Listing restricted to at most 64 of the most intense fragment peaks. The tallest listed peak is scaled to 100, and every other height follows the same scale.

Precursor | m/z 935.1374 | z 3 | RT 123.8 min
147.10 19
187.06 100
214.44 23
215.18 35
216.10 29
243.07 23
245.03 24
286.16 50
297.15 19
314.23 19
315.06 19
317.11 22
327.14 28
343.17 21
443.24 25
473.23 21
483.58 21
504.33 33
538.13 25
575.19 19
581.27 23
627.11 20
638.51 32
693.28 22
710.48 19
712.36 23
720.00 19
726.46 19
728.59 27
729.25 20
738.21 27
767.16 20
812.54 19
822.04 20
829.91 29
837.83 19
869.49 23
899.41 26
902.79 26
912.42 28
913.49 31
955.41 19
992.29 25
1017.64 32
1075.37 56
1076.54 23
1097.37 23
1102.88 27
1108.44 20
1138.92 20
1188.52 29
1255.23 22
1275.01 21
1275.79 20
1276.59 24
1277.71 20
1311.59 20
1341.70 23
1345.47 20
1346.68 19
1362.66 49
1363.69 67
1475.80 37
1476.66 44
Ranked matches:
#1 TLAENAGLNAMEIISSLYAEHASGNVK | 99%
Chemical formula: C120H195N33O42S; Precursor error: +1.6 ppm; Cleavages seen: 15 of 26; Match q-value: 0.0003; Taxon: Solanum lycopersicum; Neutral mass: 2802.390 Da; Order taken from the database: T1-L2, E4-A6, G7-L8, N9-A10, M11-I13, A19-E20, S23-V26
Fragment assignments: 187.06 a2, 1075.37 y10, 286.16 b3, 1362.66 y13, 1475.80 y14, 215.18 b2, 504.33 y5, 638.51 y12++, 1017.64 y19++, 1188.52 y11, 912.42 y9, 1102.88 y21++, 712.36 y7, 1076.54 y10 iso1, 343.17 y3-NH3, 575.19 y6, 955.41 b10, 147.10 y1

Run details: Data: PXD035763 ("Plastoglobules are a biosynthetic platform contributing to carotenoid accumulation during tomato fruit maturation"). The sample derives from Solanum lycopersicum. Plastoglobules were isolated from chloroplasts of mature green tomato fruit and chromoplasts of ripe red fruit. Their proteomes were compared to test whether chromoplast plastoglobules act as a carotenoid biosynthesis platform. Two independent biological replicates were analysed per plastid type. The sample: strain: Micro-Tom; material: fruit plastoglobules. Peptides were generated by digestion with trypsin. The peptides were measured on Orbitrap Exploris 480. Fragment tolerance: 0.5 m/z.